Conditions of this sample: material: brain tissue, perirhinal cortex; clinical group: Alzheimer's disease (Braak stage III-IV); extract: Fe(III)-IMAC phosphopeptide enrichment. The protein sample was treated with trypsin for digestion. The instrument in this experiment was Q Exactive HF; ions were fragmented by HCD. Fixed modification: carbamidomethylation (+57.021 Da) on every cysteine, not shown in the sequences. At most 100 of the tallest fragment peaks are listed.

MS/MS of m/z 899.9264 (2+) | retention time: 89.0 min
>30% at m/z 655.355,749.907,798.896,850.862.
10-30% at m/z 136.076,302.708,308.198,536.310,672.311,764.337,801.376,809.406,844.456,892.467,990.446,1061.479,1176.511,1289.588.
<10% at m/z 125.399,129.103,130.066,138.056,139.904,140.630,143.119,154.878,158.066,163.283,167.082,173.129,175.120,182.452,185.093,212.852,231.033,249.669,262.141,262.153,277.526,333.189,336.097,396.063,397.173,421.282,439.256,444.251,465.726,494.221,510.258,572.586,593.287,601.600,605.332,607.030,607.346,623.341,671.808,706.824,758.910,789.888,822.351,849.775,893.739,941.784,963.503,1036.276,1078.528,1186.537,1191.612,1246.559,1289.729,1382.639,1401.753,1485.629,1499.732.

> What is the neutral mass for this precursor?
M = (m/z − 1.00728) × 2 = 1797.838 Da.

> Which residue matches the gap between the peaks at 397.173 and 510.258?
The distance between the peaks is 113.085, which fits the residue mass of leucine or isoleucine (L/I), 113.084.

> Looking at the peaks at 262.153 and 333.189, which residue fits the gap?
The gap is 71.036, which matches alanine (A), residue mass 71.037.

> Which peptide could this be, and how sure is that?
1) DSPPLLDAPAS[Phospho]PPQASR (0.99)

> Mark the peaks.
167.082 is SP-H2O internal; 175.120 is y1; 185.093 is SP internal; 262.153 is y2; 308.198 is PPL internal; 333.189 is y3; 336.097 is PAS[Phospho] internal; 397.173 is b4; 421.282 is PPLL internal; 439.256 is PLLD internal; 510.258 is b5; 536.310 is PPLLD internal; 605.332 is b6-H2O; 607.346 is PPLLDA internal; 623.341 is b6; 655.355 is y6; 749.907 is y15-H3PO4 2+; 789.888 is y15-H2O 2+; 798.896 is y15 2+; 809.406 is b8; 822.351 is y7; 892.467 is y9-H3PO4; 963.503 is y10-H3PO4; 990.446 is y9; 1061.479 is y10; 1078.528 is y11-H3PO4; 1176.511 is y11; 1191.612 is y12-H3PO4; 1289.588 is y12; 1401.753 is y14-H3PO4; 1499.732 is y14

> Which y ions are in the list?
y1, y2, y3, y6, y7, y9, y10, y11, y12, y14 and y15.